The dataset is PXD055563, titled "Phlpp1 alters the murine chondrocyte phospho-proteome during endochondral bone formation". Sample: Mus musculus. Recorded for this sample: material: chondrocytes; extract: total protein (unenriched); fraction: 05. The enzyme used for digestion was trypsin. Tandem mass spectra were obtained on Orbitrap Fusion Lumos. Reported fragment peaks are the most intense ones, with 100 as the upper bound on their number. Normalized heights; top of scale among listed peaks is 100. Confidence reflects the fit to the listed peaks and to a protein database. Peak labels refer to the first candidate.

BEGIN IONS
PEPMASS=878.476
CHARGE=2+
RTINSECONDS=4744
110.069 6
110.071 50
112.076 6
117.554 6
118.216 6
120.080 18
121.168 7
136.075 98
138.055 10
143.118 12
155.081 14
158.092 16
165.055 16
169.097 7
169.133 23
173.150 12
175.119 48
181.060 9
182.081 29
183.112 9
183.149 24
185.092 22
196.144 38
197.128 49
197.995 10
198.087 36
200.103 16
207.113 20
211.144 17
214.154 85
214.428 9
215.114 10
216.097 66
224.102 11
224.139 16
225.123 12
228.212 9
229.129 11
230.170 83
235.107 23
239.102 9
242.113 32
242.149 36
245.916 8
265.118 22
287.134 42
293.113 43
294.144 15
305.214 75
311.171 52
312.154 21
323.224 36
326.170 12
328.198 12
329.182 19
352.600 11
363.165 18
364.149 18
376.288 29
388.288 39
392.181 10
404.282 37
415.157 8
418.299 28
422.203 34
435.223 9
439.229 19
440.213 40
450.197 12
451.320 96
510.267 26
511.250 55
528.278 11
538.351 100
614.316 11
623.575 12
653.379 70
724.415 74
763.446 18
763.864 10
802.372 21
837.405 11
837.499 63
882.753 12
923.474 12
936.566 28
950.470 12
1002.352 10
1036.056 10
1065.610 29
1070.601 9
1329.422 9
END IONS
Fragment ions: 451.320 = y1, 538.351 = y2, 653.379 = y3, 724.415 = y4, 837.499 = y5, 936.566 = y6, 1065.610 = y7, 242.149 = b2, 329.182 = b3, 528.278 = b5, 224.139 = b2-H2O, 225.123 = b2-NH3, 311.171 = b3-H2O, 312.154 = b3-NH3, 439.229 = b4-H2O, 440.213 = b4-NH3, 510.267 = b5-H2O, 511.250 = b5-NH3, 802.372 = b7-H2O, 214.154 = a2, 198.087 = internal-SQ-H2O, 200.103 = internal-QA, 207.113 = internal-AY-CO, 216.097 = internal-SQ, 235.107 = internal-AY, 265.118 = internal-YE-CO, 287.134 = internal-SQA, 293.113 = internal-YE, 363.165 = internal-QAY, 364.149 = internal-AYE, 392.181 = internal-YEV, 450.197 = internal-SQAY, 136.075 = Imm-Y, 305.214 = cleaved tag
Candidate peptides:
1. QISQAYEVLADSK[+304.2071] (0.99)
Modified residues: a TMTpro tag on K13
Formula: C71[13C]7H127N17[15N]2O26
Explained intensity: 57%
Bonds covered: 10 of 12
Species: Mus musculus
Measured neutral mass: 1754.937 Da
Order not fixed by the main ion series: Q1-I2, Q4-A5